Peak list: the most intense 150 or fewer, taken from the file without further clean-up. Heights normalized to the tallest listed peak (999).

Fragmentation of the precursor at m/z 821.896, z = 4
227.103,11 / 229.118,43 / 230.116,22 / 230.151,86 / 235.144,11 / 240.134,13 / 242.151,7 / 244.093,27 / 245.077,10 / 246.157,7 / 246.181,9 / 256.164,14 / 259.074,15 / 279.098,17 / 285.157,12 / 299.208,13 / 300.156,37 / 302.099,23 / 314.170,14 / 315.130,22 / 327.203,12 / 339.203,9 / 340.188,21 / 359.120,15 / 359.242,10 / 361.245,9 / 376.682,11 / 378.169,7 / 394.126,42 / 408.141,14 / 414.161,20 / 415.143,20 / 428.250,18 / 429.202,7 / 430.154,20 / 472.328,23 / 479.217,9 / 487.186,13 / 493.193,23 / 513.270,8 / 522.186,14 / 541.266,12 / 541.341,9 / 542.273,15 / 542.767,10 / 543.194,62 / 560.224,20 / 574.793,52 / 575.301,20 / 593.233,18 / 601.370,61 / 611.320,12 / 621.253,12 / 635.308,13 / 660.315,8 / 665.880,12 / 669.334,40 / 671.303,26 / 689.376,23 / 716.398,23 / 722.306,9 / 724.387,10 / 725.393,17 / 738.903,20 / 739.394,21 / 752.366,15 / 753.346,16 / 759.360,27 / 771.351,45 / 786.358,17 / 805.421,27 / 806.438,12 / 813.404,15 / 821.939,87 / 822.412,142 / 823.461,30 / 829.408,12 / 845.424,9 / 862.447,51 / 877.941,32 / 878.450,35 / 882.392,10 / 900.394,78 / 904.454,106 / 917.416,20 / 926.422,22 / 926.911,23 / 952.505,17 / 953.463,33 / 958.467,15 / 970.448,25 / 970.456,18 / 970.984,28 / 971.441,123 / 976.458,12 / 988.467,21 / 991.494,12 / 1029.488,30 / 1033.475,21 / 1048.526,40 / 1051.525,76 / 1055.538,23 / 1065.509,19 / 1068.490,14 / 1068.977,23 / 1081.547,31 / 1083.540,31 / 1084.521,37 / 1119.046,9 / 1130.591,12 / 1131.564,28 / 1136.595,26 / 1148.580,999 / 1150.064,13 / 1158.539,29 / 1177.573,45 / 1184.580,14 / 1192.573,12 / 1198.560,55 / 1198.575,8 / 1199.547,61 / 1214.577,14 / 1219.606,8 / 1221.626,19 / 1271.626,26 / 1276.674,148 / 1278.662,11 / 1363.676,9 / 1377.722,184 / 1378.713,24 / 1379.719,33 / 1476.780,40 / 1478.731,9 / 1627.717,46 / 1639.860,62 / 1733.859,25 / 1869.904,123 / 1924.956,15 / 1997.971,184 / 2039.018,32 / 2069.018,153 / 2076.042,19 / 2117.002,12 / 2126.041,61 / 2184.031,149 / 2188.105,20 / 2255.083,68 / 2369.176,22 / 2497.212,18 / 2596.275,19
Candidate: QTSDEKVEALDAGADDYVTKPFGMDELLAR
Estimated probability: 99%
Alternative assignments: none
Calculated mass: 3283.5555 Da
Cleavages seen: 23 of 29
Protein match: KDP operon transcriptional regulatory protein KdpE (kdpE, A0ABY3YXN5)
Precursor neutral mass: 3283.555 Da
Order not shown by the fragments: Q1-T2, S3-K6, G23-M24, A29-R30
Peak identities: internal VE (229.118); b2+ (230.116); internal TK (230.151); internal DAG (244.093); internal DE (245.077); y2+ (246.157); internal DY (279.098); internal VEA (300.156); internal ADD (302.099); internal EAL (314.170); internal DAGA (315.130); internal TKP (327.203); internal GADD (359.120); y3+ (359.242); internal DYV (378.169); internal DDY (394.126); b4-H2O+ (414.161); b4-NH3+ (415.143); internal KVEA (428.250); internal EALD (429.202); y4+ (472.328); internal DYVT (479.217); internal DDYV (493.193); b10-H2O++ (542.273); b10-NH3++ (542.767); y10++ (574.793); y5+ (601.370); b12-H2O++ (635.308); b6-H2O+ (671.303); y12++ (689.376); y6+ (716.398); y13++ (738.903); b7-NH3+ (771.351); y15++ (877.941); y15++ isotope (878.450); b8-NH3+ (900.394); y8+ (904.454); b8+ (917.416); b9-H2O+ (970.448); y17++ (970.984); b9-NH3+ (971.441); b9+ (988.467); y9+ (1051.525); b10-H2O+ (1083.540); b10-NH3+ (1084.521); y10-H2O+ (1130.591); y10-NH3+ (1131.564); y10+ (1148.580); y22++ (1184.580); b11-H2O+ (1198.560); b11-NH3+ (1199.547); y11+ (1276.674); y12+ (1377.722); y13+ (1476.780); b16-H2O+ (1627.717); y14+ (1639.860); y16+ (1869.904); y18+ (1997.971); y19+ (2069.018); y20+ (2184.031); y23+ (2497.212); y24+ (2596.275)

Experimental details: The origin of the sample is Streptomyces rimosus subsp. rimosus. Recorded for this sample: material: cells. Proteins were proteolysed with trypsin. Acquisition was done on Q Exactive HF. These are deconvoluted peaks, so an ion of higher charge, the precursor included, can appear at its 1+ m/z.